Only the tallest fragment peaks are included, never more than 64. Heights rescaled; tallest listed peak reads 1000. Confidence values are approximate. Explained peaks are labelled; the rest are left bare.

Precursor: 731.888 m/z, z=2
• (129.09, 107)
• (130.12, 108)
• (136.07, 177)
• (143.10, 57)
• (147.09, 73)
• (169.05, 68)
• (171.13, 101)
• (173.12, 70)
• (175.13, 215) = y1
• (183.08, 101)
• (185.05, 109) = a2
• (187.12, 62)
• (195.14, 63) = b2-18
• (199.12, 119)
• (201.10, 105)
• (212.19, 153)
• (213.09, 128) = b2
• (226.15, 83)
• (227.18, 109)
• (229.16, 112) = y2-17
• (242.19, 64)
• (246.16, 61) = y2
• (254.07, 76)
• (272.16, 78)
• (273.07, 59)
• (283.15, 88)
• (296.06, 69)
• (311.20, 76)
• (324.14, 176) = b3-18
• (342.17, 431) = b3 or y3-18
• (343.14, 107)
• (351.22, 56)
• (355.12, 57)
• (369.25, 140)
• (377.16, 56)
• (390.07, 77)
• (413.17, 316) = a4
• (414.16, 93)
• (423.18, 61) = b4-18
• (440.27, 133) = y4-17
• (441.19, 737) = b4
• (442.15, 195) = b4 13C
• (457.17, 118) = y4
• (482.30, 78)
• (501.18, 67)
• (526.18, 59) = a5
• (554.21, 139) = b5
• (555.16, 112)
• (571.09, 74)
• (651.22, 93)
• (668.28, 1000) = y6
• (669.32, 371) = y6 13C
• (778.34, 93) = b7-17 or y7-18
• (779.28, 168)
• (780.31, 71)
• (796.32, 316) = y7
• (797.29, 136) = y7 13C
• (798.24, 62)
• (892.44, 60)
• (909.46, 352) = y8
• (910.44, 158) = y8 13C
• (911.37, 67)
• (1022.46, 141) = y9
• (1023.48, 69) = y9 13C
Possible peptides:
1) [Ammonia-loss]-QTEVLLQPNPNAR - 0.99
Elemental formula: C63H103N19O21 | Share of listed intensity explained: 62% | Taxon: Mus musculus | Measured neutral mass: 1461.761 Da

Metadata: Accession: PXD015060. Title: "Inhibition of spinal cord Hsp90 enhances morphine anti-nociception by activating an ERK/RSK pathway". The sample material stems from Mus musculus. Conditions of this sample: material: spinal cord lysate; extract: SDS-PAGE gel slice, in-gel trypsin digest. Mass spectrometer: Orbitrap Fusion Lumos. MS2 resolution: low (0.5 m/z tolerance).